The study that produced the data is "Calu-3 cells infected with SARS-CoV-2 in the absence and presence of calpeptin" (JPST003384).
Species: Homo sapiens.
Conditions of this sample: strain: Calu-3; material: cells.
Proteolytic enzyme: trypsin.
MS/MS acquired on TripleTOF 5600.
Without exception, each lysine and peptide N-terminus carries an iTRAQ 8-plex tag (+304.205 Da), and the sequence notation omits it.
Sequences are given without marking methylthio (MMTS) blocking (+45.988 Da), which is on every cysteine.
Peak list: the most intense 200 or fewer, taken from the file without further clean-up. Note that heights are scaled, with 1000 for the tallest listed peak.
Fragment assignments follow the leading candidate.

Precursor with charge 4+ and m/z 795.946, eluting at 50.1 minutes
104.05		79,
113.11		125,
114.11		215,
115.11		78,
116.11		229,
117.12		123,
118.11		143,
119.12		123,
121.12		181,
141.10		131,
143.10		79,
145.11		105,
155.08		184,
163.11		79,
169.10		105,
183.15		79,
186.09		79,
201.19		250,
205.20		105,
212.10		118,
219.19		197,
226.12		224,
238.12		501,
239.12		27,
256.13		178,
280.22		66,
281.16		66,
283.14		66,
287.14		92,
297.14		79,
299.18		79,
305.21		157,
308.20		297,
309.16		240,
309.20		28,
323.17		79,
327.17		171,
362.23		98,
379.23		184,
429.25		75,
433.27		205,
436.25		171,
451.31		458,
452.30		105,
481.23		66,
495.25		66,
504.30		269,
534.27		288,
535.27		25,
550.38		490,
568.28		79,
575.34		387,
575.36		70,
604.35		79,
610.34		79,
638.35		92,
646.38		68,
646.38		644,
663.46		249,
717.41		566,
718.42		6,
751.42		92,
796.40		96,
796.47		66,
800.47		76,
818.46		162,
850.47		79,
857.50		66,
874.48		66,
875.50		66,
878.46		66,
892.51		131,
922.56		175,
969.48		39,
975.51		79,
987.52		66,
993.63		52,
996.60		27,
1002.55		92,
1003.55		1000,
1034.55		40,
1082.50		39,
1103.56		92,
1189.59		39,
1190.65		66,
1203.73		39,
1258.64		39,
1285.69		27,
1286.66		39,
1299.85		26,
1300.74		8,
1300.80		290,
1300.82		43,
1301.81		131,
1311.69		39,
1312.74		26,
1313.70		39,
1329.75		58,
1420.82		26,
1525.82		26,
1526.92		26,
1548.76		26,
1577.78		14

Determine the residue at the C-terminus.
K, that is, lysine.

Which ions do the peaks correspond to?
  451.31 y1
  550.38 y2
  663.46 y3
  922.56 y6
  1203.73 y9
  1300.80 y10
  362.23 b1
  433.27 b2
  504.30 b3
  575.34 b4
  646.38 b5
  717.41 b6
  818.46 b7
  875.50 b8
  1003.55 b9
  1258.64 b12
  800.47 b7-18
  1311.69 b13-18
  186.09 internal GQ
  226.12 internal QP
  283.14 internal GQP
  379.23 internal APPL
  436.25 internal PPLAG
  481.23 internal PAGTPG
  495.25 internal PGTAPA
  104.05 immonium M
  305.21 cleaved tag
  113.11 reporter ion
  114.11 reporter ion
  115.11 reporter ion
  116.11 reporter ion
  117.12 reporter ion
  118.11 reporter ion
  119.12 reporter ion
  121.12 reporter ion
  1301.81 y10 isotope

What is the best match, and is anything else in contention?
#1 GAAAAATGQPGTAPAGTPGAPPLAGMAIVK, probability 0.99

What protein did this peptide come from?
Transcription intermediary factor 1-beta (TRIM28, Q13263), residues 525 to 554.

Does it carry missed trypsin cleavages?
Missed sites: 0.

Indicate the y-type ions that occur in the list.
y1, y2, y3, y6, y9 and y10.